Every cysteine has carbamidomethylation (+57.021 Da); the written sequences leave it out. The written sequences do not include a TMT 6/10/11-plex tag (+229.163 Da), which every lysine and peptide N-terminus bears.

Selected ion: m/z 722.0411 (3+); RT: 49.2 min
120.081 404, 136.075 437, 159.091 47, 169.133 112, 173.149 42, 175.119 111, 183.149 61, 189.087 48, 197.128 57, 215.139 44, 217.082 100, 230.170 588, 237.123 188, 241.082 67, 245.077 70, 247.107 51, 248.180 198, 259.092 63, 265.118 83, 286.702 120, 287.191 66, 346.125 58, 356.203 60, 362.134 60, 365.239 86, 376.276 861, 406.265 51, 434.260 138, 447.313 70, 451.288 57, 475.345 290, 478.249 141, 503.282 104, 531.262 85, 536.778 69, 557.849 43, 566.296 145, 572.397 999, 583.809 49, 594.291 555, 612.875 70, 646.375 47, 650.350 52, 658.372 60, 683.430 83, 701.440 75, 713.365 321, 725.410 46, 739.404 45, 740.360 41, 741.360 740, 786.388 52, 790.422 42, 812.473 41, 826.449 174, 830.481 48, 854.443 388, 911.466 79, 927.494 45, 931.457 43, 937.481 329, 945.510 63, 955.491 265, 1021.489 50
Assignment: GFCFITYTDEEPVK (firm)
PTMs: only the fixed ones
Molecular formula: C94[13C]8H152N18[15N]2O29S
Monoisotopic mass: 2163.0964 Da
Mass error: +2.3 ppm
Explained intensity: 81%
Backbone bonds with an ion: 12 of 13
From protein: Heterogeneous nuclear ribonucleoprotein D-like (Hnrnpdl, Q3SWU3)
Location: 178-191
Order taken from the database: Y7-T8
Peak assignments: y1 (376.28) | y2 (475.35) | y3 (572.40) | y3²⁺ (286.70) | y4 (701.44) | y5 (830.48) | y6 (945.51) | b1 (287.19) | b2 (434.26) | b3 (594.29) | b4 (741.36) | b5 (854.44) | b6 (955.49) | y4-H2O (683.43) | y5-H2O (812.47) | y6-H2O (927.49) | b6-H2O (937.48) | a2 (406.27) | a3 (566.30) | a4 (713.37) | a5 (826.45) | int(PV-CO) (169.13) | int(TD-CO) (189.09) | int(PV) (197.13) | int(IT) (215.14) | int(TD) (217.08) | int(TY-CO) (237.12) | int(EE-H2O) (241.08) | int(DE) (245.08) | int(TY-H2O) (247.11) | int(EE) (259.09) | int(TY) (265.12) | int(TDE) (346.13) | immonium F (120.08) | immonium Y (136.08) | tag ion (230.17)

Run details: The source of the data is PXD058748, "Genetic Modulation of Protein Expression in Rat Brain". The sample originates from Rattus norvegicus. Digestion of the proteins employed trypsin. The spectra come from Orbitrap Fusion, and fragmentation was by HCD.